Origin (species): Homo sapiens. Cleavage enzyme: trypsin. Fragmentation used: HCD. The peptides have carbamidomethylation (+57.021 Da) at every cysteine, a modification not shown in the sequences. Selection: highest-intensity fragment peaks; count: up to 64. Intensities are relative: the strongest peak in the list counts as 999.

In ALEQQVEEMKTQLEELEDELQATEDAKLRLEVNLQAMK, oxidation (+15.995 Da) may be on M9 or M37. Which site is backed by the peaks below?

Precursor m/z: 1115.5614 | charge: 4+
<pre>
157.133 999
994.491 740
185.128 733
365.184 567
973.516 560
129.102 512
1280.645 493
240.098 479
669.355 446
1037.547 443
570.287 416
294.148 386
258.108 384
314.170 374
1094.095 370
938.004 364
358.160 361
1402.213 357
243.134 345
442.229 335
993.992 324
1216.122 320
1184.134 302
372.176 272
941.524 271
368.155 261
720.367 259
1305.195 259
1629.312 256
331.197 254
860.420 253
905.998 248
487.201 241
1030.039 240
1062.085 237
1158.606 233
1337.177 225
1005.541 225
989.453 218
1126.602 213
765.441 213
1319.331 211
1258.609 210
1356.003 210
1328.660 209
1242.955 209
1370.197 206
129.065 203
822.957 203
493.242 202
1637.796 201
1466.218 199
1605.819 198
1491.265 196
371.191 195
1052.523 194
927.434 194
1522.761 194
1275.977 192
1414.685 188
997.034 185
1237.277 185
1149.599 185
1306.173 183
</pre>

y3 at 365.184, y17^2 at 973.516 and y22^2 at 1280.645: consistent with M37, not with M9. The answer is M37, corresponding to ALEQQVEEMKTQLEELEDELQATEDAKLRLEVNLQAM[+15.9949]K.

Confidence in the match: 0.99
Fragment assignments:
  157.133 a2
  185.128 b2
  365.184 y3
  973.516 y17^2
  129.102 y1-H2O
  1280.645 y22^2
  240.098 internal-EQ-H2O
  669.355 b6
  1037.547 y18^2
  570.287 b5
  294.148 y2
  258.108 internal-EQ
  314.170 b3
  1094.095 y19^2
  938.004 y16^2
  358.160 internal-VEE
  243.134 internal-LE
  442.229 b4
  1216.122 y21^2
  372.176 internal-LEE
  941.524 y17-CH4SO^2
  720.367 y6
  1305.195 y23-CH4SO^2
  905.998 y16-CH4SO^2
  487.201 internal-ELED
  1062.085 y19-CH4SO^2
  1158.606 y20^2
  1337.177 y23^2
  765.441 y13^2
  1328.660 y23-NH3^2
  822.957 y14^2
  493.242 y4
  1466.218 y25^2
  371.191 internal-LEQ
  927.434 b8
  1522.761 y26^2
  1149.599 y20-H2O^2